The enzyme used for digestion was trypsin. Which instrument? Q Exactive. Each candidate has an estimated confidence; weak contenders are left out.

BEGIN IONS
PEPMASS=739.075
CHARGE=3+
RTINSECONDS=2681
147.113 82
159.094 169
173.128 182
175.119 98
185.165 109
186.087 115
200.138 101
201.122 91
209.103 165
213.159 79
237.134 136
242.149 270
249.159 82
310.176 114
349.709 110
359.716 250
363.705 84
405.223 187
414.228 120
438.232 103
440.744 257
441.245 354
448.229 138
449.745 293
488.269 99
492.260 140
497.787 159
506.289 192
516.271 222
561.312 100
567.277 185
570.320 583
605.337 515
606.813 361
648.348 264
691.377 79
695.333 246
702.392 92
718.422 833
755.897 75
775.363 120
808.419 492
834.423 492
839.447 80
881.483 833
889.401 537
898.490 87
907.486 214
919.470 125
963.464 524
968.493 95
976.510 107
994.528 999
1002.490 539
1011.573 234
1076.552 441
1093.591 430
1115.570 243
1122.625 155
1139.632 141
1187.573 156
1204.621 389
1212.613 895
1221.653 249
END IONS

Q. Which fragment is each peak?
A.
y1 +K	147.113
y2 +Y	310.176
y3 +Q	438.232
y4 +E	567.277
y5 +Q	695.333
y6 +L	808.419
y7 +V	907.486
y8 +S	994.528
y9 +V	1093.591
y10 +Q	1221.653
b2 +HV	237.134
b5 +SPA	492.260
b6 +I	605.337
b7 +L	718.422
b7^2	359.716
b8 +Y	881.483
b8^2	441.245
b9^2 +I	497.787
b10 +Q	1122.625
y8-H2O	976.510
y9-NH3	1076.552
y10-NH3	1204.621
int VL-CO	185.165
int VL	213.159
int IQ	242.149

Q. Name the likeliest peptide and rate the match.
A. HVSPAILYIQVSVLQEQYK
Chance of being right: 99%
Probably co-isolated: AHAVHPITALQIEWSLWSR (3+, m/z 739.07): y1 175.119, b2 209.103, y3 448.229, y4 561.312, y5 648.348, y6 834.423, b9 898.490, y7 963.464, b10 1011.573, b11 1139.632